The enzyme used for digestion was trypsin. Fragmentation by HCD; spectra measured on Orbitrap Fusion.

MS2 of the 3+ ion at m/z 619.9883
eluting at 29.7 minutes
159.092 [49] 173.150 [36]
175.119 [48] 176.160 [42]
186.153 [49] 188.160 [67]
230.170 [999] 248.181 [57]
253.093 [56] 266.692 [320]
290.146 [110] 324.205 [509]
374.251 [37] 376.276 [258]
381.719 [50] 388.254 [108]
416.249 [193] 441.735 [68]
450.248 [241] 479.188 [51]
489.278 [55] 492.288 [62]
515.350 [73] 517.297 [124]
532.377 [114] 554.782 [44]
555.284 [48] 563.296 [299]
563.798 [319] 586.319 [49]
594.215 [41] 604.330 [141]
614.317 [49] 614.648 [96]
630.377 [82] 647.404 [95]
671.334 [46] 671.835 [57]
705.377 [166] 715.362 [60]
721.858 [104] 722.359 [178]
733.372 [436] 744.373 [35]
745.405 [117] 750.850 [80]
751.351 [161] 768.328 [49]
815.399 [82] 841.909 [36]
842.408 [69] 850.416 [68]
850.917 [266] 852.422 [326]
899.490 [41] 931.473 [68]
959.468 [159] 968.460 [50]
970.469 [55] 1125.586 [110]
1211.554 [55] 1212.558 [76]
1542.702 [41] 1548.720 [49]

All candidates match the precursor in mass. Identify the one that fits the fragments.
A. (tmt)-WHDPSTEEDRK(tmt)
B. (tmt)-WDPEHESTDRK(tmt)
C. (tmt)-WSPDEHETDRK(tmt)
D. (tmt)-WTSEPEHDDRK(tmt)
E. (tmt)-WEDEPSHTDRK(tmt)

Select D ((tmt)-WTSEPEHDDRK(tmt)).

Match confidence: 99%
Peak labels: 159.09 = W immonium | 230.17 = whole tag | 253.09 = HD internal | 266.69 = y2++ | 324.21 = y3++ | 376.28 = y1 | 381.72 = y4++ | 388.25 = a1 | 416.25 = b1 | 441.74 = y5-NH3++ | 450.25 = y5++ | 479.19 = PEHD internal | 515.35 = y2-NH3 | 517.30 = b2 | 532.38 = y2 | 554.78 = y7-NH3++ | 555.28 = y7-NH3++ isotope | 563.30 = y7++ | 563.80 = y7++ isotope | 586.32 = b3-H2O | 594.22 = PEHDD internal | 604.33 = b3 | 614.32 = prec-NH3+++ | 614.65 = prec-NH3+++ isotope | 630.38 = y3-NH3 | 647.40 = y3 | 671.33 = y9++ | 671.84 = y9++ isotope | 705.38 = a4 | 715.36 = b4-H2O | 721.86 = y10++ | 722.36 = y10++ isotope | 733.37 = b4 | 745.41 = y4-NH3 | 899.49 = y5 | 931.47 = a6 | 959.47 = b6 | 1125.59 = y7 | 1211.55 = b8 | 1212.56 = b8 isotope